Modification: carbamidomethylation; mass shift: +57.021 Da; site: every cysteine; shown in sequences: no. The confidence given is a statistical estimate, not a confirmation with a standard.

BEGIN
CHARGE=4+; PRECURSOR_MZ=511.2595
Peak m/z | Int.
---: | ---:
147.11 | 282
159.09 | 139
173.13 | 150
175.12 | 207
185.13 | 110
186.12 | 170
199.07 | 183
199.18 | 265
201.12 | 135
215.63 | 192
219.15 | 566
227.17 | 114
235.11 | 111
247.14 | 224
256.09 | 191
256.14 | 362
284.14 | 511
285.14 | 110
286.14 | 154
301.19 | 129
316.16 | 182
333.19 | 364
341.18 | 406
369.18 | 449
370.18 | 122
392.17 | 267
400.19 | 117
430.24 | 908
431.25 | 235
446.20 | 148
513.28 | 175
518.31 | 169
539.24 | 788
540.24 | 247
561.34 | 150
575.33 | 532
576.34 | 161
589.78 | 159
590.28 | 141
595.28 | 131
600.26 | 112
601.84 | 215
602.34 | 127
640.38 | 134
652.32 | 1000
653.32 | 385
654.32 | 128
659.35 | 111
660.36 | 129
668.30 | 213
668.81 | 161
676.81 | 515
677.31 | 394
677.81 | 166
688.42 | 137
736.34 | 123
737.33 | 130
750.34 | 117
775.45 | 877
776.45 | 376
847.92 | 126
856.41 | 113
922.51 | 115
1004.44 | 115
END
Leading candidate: [Acetyl]-RRPSLTVAVELVS[Phospho]S[Phospho]LGR 0.50
Measured neutral mass: 2041.009 Da
Annotated peaks: 173.13 = y3++, 175.12 = y1, 199.18 = b1, 446.20 = y7++, 539.24 = b4, 540.24 = b4 13C, 652.32 = b5, 653.32 = b5 13C, 736.34 = b6-NH3, 922.51 = y16++ or y8-H3PO4

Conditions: Species of origin: Homo sapiens. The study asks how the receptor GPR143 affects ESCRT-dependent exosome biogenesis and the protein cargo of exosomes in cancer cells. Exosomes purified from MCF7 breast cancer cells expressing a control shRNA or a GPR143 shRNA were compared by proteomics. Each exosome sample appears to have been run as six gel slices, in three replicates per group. Recorded for this sample: strain: MCF7; material: exosomes. Spectra from Q Exactive. MS2 resolution: low (0.5 m/z tolerance).